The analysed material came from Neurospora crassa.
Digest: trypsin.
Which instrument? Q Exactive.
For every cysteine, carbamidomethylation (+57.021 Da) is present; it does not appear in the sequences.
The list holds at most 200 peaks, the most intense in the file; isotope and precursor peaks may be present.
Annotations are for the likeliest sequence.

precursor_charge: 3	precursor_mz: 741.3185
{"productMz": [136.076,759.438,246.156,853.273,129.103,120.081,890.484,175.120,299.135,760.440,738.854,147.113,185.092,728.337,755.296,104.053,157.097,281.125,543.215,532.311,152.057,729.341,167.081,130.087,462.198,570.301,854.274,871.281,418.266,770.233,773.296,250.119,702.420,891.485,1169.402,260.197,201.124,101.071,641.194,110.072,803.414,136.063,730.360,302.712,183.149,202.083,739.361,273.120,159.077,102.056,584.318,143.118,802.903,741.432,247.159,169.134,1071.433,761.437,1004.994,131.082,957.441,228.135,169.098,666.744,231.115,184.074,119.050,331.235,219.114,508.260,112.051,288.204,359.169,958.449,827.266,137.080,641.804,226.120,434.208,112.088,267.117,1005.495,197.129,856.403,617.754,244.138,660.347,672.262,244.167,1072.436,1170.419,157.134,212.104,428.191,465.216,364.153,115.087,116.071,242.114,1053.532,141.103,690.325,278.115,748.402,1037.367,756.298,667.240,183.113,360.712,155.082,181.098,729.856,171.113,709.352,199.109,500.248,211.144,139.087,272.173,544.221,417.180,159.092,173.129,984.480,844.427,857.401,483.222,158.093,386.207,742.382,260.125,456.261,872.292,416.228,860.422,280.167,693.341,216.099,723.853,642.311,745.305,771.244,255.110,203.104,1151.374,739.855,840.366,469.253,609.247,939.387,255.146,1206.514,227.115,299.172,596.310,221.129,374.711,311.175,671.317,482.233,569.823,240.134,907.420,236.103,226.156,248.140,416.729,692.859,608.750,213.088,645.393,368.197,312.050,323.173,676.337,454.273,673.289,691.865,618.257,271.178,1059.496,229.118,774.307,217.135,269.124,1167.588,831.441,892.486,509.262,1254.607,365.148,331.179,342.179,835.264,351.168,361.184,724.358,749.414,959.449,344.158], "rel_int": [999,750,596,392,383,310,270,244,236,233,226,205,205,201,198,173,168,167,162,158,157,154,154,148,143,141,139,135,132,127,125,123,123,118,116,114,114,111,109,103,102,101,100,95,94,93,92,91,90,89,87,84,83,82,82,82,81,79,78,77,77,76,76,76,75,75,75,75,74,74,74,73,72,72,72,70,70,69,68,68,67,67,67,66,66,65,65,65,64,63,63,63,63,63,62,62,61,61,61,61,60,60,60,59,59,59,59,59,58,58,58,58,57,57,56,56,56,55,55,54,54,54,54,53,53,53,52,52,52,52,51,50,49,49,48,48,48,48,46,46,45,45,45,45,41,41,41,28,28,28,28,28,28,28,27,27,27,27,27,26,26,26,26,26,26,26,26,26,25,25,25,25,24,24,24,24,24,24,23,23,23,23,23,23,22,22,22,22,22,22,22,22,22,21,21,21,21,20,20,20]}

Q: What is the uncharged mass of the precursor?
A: Take the m/z, subtract 1.00728, multiply what remains by 3, and you get 2220.934 Da.

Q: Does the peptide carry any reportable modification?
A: Yes, namely phosphorylation on S4.

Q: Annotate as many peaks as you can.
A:
- 102.056: Imm-E
- 104.053: Imm-M
- 112.088: Imm-R-NH3
- 129.103: y1-H2O+
- 130.087: y1-NH3+
- 136.076: Imm-Y
- 137.080: Imm-Y isotope
- 147.113: y1+
- 201.124: y4-NH3++
- 227.115: b2-NH3+
- 228.135: internal GGI
- 244.138: b2+
- 255.110: internal NSA-H2O
- 260.197: y2+
- 273.120: internal NSA
- 281.125: internal PSN-H2O
- 299.135: internal PSN
- 331.179: a3+
- 331.235: y3+
- 342.179: internal GGIN
- 359.169: b3+
- 365.148: internal SNY
- 386.207: internal INSA
- 418.266: y4+
- 428.191: b4-H3PO4+
- 462.198: internal PSNY
- 532.311: y5+
- 543.215: b5-H3PO4+
- 544.221: b5-H3PO4+ isotope
- 617.754: b11-H3PO4++
- 618.257: b11-H3PO4++ isotope
- 641.194: b5+
- 645.393: y6+
- 666.744: b11++
- 667.240: b11++ isotope
- 672.262: b6-H3PO4+
- 676.337: y13++
- 702.420: y7+
- 759.438: y8+
- 760.440: y8+ isotope
- 761.437: y8+ 2nd isotope
- 770.233: b6+
- 773.296: b7-H3PO4+
- 853.273: b7-H2O+
- 854.274: b7-H2O+ isotope
- 871.281: b7+
- 872.292: b7+ isotope
- 890.484: y9+
- 891.485: y9+ isotope
- 892.486: y9+ 2nd isotope
- 1037.367: b9-H2O+
- 1053.532: y10+
- 1071.433: b10-H3PO4+
- 1072.436: b10-H3PO4+ isotope
- 1167.588: y11+
- 1169.402: b10+
- 1254.607: y12+

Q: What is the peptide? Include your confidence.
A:
#1 SRDS[Phospho]DETPSNYMGGINSALK (95%)